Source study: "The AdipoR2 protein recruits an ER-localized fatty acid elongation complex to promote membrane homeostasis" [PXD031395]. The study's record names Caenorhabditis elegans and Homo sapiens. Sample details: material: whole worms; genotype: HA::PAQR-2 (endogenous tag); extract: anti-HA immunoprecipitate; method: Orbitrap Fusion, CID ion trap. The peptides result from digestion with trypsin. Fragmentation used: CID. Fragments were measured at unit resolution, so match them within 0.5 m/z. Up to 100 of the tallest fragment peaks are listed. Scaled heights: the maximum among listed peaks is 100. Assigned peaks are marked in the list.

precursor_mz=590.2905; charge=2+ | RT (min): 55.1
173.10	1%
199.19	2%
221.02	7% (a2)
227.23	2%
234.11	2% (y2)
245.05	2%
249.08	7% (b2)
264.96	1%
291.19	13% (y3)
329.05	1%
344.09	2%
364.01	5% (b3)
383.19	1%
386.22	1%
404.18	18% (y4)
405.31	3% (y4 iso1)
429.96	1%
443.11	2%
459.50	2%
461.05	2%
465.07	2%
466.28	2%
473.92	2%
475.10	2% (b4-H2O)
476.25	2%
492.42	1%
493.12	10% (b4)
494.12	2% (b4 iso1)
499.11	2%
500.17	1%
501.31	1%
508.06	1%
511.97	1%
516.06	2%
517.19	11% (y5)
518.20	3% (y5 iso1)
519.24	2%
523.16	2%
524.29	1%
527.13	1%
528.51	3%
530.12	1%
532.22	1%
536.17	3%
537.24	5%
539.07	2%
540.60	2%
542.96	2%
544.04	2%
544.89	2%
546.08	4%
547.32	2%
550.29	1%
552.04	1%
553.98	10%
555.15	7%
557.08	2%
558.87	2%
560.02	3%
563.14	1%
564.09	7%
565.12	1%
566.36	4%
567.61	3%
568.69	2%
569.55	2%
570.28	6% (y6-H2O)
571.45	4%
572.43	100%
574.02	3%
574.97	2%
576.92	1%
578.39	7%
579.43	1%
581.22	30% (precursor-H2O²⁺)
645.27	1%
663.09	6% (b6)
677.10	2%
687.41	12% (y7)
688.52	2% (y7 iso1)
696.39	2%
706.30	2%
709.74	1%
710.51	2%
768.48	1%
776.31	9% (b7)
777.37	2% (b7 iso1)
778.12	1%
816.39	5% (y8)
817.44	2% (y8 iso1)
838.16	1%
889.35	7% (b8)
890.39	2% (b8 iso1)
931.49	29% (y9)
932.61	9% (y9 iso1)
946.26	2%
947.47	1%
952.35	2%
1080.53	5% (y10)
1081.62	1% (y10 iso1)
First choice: VC(+45.99)DEVAIIGSK, probability 99%
Mods: methylthio (MMTS) blocking on C2; Chemical formula: C49H86N12O17S2; Share of listed intensity explained: 45%; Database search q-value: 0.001; From protein: Small ribosomal subunit protein eS17 (rps-17, O01692); Protein positions: 34-44